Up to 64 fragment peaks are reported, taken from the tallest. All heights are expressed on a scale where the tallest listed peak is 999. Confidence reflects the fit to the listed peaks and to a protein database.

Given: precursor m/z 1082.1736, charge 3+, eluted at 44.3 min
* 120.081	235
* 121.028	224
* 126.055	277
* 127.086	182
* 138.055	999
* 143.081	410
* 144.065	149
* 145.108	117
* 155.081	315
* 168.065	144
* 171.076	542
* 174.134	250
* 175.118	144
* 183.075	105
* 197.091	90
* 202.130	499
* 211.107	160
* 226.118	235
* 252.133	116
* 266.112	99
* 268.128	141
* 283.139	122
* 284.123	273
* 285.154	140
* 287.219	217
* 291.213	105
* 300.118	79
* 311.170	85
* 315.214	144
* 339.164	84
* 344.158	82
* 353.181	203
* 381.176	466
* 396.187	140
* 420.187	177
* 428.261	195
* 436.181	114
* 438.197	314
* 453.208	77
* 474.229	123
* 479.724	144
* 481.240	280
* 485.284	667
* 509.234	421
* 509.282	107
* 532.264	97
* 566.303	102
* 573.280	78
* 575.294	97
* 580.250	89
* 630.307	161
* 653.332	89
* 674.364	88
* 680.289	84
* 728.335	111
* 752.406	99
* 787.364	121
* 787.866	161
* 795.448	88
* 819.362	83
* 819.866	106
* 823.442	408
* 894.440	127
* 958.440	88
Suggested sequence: [+144.1021]-GLP[+15.9949]GPP[+15.9949]GAP[+15.9949]GPQGFQGPPGEP[+15.9949]GEP[+15.9949]GASGP[+15.9949]MGPR (very low); [+144.1021]-GLP[+15.9949]GP[+15.9949]PGAP[+15.9949]GPQGFQGPPGEP[+15.9949]GEP[+15.9949]GASGPM[+15.9949]GPR (very low)
Assignments, taking the likeliest candidate: [(175.118, "y(1)"), (573.280, "y(5)"), (630.307, "y(6)"), (958.440, "y(10)"), (479.724, "y(10)++"), (819.362, "y(17)++"), (202.130, "b(1)"), (315.214, "b(2)"), (428.261, "b(3)"), (485.284, "b(4)"), (752.406, "b(7)"), (823.442, "b(8)"), (174.134, "a(1)"), (287.219, "a(2)"), (795.448, "a(8)"), (252.133, "int. GPP"), (266.112, "int. PGE-H2O"), (268.128, "int. P[+15.9949]GP"), (283.139, "int. GPQ"), (284.123, "int. PGE"), (300.118, "int. GEP[+15.9949]"), (339.164, "int. PP[+15.9949]GA"), (381.176, "int. P[+15.9949]GPP[+15.9949]"), (396.187, "int. P[+15.9949]GPQ"), (438.197, "int. P[+15.9949]GPP[+15.9949]G"), (453.208, "int. P[+15.9949]GPQG"), (509.234, "int. P[+15.9949]GPP[+15.9949]GA"), (120.081, "imm(F)"), (145.108, "cleaved tag"), (819.866, "y(17)++ M+1")]

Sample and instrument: Biological source: Homo sapiens. Conditions of this sample: material: brain vessel tissue; groups in itraq mix: control and three intracranial aneurysm subgroups (pooled). The proteins had been digested by trypsin. Instrument: LTQ Orbitrap, HCD.